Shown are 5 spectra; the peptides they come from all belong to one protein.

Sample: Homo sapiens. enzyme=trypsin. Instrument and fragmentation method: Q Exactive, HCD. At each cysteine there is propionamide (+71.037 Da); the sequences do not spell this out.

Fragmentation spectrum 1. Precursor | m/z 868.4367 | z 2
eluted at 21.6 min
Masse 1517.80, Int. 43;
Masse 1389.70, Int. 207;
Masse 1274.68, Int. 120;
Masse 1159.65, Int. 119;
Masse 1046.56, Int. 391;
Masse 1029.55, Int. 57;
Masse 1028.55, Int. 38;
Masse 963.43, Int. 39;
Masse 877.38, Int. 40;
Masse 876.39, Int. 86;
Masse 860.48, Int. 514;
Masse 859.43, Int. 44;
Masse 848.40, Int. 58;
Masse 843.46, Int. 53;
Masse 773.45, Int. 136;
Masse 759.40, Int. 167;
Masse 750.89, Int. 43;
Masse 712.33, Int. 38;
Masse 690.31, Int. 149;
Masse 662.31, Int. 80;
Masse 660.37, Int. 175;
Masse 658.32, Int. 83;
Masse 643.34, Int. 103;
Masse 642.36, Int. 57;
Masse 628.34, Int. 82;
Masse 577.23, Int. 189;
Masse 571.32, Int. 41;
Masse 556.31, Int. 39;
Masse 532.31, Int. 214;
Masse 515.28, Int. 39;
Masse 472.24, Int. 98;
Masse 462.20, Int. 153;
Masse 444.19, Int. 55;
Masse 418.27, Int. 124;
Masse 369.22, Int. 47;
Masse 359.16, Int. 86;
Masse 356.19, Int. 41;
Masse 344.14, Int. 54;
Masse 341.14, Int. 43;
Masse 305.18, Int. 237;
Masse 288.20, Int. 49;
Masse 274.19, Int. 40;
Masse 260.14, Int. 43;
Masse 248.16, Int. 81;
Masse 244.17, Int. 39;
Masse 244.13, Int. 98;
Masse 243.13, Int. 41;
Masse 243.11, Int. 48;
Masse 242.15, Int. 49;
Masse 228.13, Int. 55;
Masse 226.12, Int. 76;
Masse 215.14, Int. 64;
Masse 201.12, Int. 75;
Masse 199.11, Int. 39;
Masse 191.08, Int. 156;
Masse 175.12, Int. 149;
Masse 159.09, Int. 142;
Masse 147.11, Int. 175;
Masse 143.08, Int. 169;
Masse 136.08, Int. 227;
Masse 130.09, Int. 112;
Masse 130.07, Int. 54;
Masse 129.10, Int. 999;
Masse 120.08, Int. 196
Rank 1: SMKDDLWSIQNLGTK
Certainty: 99%
Peak labels: [(129.10, "y_1-H2O"), (860.48, "y_8"), (1046.56, "y_9"), (305.18, "y_3"), (532.31, "y_5"), (1389.70, "y_12"), (577.23, "b_5"), (147.11, "y_1"), (660.37, "y_6"), (759.40, "y_13++"), (191.08, "a_2"), (462.20, "b_4"), (690.31, "b_6"), (159.09, "W immonium"), (773.45, "y_7"), (418.27, "y_4"), (1274.68, "y_11"), (1159.65, "y_10"), (130.09, "y_1-NH3"), (643.34, "y_6-NH3"), (244.13, "int. KD"), (472.24, "int. KDDL"), (359.16, "int. KDD"), (876.39, "b_7"), (248.16, "y_2"), (662.31, "a_6"), (201.12, "int. SI"), (848.40, "a_7"), (642.36, "y_6-H2O"), (444.19, "b_4-H2O"), (228.13, "int. NL"), (344.14, "int. DDL"), (843.46, "y_8-NH3"), (242.15, "int. IQ"), (243.11, "int. QN"), (859.43, "precursor-H2O++"), (1517.80, "y_13"), (260.14, "int. MK"), (750.89, "y_13-NH3++"), (356.19, "int. IQN"), (571.32, "y_10-H2O++"), (515.28, "y_5-NH3"), (963.43, "b_8"), (1028.55, "y_9-H2O")]

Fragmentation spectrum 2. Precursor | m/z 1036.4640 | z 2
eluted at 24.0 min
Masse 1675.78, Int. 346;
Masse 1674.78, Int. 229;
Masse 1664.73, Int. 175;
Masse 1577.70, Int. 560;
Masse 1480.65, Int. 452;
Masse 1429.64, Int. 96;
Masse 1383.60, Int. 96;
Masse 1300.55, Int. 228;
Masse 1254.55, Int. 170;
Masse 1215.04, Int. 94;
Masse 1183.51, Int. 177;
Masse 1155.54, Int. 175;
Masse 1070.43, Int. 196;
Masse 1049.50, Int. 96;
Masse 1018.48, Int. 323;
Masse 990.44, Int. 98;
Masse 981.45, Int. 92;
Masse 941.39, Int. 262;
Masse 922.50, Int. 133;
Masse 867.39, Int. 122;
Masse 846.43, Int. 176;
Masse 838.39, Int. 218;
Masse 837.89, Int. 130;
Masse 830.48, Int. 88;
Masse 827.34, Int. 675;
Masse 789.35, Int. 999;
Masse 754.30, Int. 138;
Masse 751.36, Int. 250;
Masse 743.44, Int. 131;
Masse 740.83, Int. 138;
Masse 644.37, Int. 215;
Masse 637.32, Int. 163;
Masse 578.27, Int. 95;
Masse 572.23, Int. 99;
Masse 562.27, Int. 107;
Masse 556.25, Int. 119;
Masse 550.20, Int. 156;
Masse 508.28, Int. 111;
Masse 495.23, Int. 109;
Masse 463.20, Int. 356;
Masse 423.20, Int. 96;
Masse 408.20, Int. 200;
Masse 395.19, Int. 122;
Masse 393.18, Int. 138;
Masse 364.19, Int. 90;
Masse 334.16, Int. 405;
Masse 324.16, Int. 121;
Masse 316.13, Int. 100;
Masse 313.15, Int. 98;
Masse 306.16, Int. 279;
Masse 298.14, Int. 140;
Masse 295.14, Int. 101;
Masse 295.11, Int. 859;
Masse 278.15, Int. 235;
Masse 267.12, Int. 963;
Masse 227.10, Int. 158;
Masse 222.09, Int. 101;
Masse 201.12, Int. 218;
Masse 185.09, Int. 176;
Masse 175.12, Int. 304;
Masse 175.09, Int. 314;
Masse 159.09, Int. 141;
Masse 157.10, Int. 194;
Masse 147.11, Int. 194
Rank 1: MYISPPEALENPCYDMK
Certainty: 99%
Peak labels: [(789.35, "y_13++"), (267.12, "a_2"), (295.11, "b_2"), (827.34, "y_6"), (1577.70, "y_13"), (1480.65, "y_12"), (941.39, "y_7"), (278.15, "y_2"), (201.12, "int. IS"), (408.20, "b_3"), (1070.43, "y_8"), (157.10, "int. SP-CO"), (147.11, "y_1"), (1183.51, "y_9"), (185.09, "int. SP"), (1664.73, "y_14"), (1254.55, "y_10"), (637.32, "int. PPEALE"), (227.10, "int. PE"), (550.20, "int. PCYD"), (298.14, "int. PEA"), (393.18, "y_3"), (740.83, "y_12++"), (395.19, "int. PPEA"), (324.16, "int. PPE"), (556.25, "y_4"), (508.28, "int. PPEAL"), (495.23, "b_4"), (1383.60, "y_11"), (364.19, "int. YIS")]

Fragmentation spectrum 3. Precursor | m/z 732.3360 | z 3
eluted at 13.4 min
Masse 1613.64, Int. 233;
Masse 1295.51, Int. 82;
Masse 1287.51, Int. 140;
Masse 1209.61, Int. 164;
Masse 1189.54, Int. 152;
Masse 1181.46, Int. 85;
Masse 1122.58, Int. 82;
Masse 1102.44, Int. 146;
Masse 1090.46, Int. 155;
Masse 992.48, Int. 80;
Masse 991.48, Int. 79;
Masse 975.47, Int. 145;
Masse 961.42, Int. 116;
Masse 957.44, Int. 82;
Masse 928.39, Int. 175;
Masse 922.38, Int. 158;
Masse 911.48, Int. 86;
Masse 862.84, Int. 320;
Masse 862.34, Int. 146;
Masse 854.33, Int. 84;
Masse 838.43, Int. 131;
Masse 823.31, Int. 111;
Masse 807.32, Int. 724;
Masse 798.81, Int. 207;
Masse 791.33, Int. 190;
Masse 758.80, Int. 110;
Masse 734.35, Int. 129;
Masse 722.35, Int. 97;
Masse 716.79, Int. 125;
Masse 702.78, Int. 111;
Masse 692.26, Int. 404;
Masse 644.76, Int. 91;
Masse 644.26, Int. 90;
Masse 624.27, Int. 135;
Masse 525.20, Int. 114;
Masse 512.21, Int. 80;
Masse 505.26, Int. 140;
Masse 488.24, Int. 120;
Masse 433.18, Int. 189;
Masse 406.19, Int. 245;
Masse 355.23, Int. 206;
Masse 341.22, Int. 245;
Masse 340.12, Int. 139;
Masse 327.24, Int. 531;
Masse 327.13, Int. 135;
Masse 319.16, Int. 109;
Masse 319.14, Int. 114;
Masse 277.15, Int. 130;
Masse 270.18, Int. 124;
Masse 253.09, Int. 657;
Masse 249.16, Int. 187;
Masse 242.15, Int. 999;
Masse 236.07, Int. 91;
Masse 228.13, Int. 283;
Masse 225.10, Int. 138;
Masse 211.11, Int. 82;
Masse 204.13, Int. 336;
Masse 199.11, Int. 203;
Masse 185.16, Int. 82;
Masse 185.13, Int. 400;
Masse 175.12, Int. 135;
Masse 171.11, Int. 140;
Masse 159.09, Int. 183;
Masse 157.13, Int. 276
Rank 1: LAGIVQPNDGQCHVGSDNHY
Certainty: 99%
Peak labels: [(242.15, "b_3"), (807.32, "y_14++"), (327.24, "a_4"), (692.26, "y_6"), (185.13, "b_2"), (862.84, "y_15-NH3++"), (228.13, "int. VQ"), (157.13, "a_2"), (341.22, "int. IVQ"), (1613.64, "y_14"), (798.81, "y_14-NH3++"), (355.23, "b_4"), (791.33, "y_7"), (433.18, "y_3"), (928.39, "y_8"), (1102.44, "y_9"), (862.34, "y_15-H2O++"), (171.11, "int. GI"), (1287.51, "y_11"), (327.13, "int. PND"), (270.18, "int. GIV"), (319.14, "y_2"), (758.80, "y_13++"), (644.76, "y_11++ iso1"), (644.26, "y_11++"), (512.21, "int. PNDGQ")]

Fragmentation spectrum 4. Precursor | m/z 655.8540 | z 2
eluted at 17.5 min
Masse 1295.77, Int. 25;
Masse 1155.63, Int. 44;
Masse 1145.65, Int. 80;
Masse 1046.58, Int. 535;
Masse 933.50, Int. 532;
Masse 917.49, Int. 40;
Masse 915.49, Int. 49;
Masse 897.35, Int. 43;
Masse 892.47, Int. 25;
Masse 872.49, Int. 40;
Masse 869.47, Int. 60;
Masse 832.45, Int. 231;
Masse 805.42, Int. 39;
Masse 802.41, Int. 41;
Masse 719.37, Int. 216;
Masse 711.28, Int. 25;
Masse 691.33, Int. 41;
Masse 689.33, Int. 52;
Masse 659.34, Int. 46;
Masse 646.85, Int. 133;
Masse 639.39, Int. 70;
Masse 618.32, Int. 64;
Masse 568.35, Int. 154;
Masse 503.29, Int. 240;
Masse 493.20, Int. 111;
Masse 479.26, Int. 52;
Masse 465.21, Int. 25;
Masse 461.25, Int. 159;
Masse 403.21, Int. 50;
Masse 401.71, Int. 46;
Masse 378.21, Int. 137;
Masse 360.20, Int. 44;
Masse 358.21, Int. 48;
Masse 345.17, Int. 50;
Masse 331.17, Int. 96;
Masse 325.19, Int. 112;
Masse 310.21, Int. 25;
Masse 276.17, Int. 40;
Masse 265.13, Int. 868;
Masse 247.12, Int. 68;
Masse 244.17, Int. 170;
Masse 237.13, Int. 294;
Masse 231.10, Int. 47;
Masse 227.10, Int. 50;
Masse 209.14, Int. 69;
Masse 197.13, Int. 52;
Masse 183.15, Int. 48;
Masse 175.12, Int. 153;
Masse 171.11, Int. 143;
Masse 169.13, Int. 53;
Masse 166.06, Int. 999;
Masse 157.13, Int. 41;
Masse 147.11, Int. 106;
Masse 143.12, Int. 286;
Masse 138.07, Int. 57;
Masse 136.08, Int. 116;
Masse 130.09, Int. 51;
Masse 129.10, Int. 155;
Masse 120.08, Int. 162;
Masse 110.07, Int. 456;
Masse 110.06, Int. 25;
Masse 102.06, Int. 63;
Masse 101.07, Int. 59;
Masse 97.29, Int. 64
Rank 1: [+27.9949]-HVLTLTDQVTR
Certainty: 90%
Peak labels: [(166.06, "b_1"), (265.13, "b_2"), (1046.58, "y_9"), (933.50, "y_8"), (110.07, "H immonium"), (237.13, "a_2"), (503.29, "y_4"), (832.45, "y_7"), (719.37, "y_6"), (461.25, "b_4-H2O"), (175.12, "y_1"), (378.21, "b_3"), (646.85, "precursor-H2O++"), (1145.65, "y_10"), (247.12, "b_2-H2O"), (618.32, "y_5"), (101.07, "Q immonium"), (138.07, "a_1"), (479.26, "b_4"), (915.49, "y_8-H2O"), (358.21, "y_3-NH3"), (360.20, "b_3-H2O"), (276.17, "y_2")]

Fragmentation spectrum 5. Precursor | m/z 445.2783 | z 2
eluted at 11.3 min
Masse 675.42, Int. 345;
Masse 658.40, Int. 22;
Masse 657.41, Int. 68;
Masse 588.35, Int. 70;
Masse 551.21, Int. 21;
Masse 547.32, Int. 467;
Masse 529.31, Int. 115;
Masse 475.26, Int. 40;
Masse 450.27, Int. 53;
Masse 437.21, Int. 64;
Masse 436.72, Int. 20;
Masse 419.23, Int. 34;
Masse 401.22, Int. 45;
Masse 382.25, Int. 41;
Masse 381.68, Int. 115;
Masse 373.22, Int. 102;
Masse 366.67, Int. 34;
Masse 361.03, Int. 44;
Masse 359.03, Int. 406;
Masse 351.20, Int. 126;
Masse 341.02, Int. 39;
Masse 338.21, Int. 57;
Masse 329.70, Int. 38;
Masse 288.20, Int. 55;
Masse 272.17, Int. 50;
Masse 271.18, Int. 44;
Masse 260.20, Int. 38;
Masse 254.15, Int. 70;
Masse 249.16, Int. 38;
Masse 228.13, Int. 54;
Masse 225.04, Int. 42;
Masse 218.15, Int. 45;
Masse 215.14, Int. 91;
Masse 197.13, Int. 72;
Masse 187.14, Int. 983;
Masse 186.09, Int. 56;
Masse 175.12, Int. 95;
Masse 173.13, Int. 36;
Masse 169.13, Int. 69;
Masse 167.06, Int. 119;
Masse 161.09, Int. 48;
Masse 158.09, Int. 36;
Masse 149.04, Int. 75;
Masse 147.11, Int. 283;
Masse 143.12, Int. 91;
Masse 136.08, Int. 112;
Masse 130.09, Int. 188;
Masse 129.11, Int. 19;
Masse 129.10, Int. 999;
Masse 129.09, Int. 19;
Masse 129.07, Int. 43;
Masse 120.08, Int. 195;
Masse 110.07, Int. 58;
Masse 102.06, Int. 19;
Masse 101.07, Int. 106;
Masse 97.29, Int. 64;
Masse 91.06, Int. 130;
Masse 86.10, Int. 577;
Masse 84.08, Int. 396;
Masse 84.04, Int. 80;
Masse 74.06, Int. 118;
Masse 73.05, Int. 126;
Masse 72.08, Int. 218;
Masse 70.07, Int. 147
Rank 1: TIKPVGFK
Certainty: 99%
Peak labels: [(129.10, "y_1-H2O"), (187.14, "a_2"), (86.10, "L/I immonium"), (547.32, "y_5"), (84.08, "K-NH3 immonium"), (675.42, "y_6"), (147.11, "y_1"), (72.08, "V immonium"), (120.08, "F immonium"), (130.09, "y_1-NH3"), (70.07, "P immonium"), (351.20, "y_3"), (74.06, "a_1"), (215.14, "b_2"), (197.13, "b_2-H2O"), (254.15, "int. PVG"), (338.21, "y_6++"), (450.27, "y_4"), (401.22, "int. PVGF"), (382.25, "int. KPVG"), (329.70, "y_6-NH3++")]

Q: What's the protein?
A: Integrin beta-3 (ITGB3, P05106).

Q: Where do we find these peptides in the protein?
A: SMKDDLWSIQNLGTK (149-163), MYISPPEALENPCYDMK (191-207), HVLTLTDQVTR (218-228), LAGIVQPNDGQCHVGSDNHY (288-307), TIKPVGFK (441-448).

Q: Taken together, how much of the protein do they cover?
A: In residues: 71 of 788, or 9%.